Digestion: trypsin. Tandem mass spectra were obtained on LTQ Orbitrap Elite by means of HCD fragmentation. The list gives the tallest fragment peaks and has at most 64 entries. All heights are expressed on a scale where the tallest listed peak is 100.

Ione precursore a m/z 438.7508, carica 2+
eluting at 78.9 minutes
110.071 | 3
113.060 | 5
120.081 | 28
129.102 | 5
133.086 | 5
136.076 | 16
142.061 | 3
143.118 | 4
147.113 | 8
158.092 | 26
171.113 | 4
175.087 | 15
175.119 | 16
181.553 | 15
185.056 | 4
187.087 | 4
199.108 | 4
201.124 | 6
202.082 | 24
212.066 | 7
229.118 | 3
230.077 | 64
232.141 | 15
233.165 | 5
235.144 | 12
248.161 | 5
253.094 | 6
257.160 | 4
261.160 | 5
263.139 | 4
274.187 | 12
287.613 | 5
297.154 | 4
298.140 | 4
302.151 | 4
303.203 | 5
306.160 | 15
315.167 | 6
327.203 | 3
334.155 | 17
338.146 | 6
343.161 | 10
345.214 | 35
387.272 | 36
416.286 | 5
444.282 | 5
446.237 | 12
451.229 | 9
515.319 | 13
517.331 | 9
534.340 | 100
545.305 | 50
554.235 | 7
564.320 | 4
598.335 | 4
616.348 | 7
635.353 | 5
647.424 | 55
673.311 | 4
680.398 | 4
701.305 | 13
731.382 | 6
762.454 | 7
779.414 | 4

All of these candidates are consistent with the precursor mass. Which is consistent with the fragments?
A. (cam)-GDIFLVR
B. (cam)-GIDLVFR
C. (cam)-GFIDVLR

Option A.

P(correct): 85%
Ions assigned:
  120.081 imm(F)
  158.092 y(1)-NH3+
  175.119 y(1)+
  201.124 DI-CO internal
  202.082 a(2)+
  212.066 b(2)-H2O+
  229.118 DI internal
  230.077 b(2)+
  233.165 IF-CO internal
  257.160 y(2)-NH3+
  261.160 IF internal
  274.187 y(2)+
  315.167 a(3)+
  343.161 b(3)+
  387.272 y(3)+
  534.340 y(4)+
  647.424 y(5)+
  762.454 y(6)+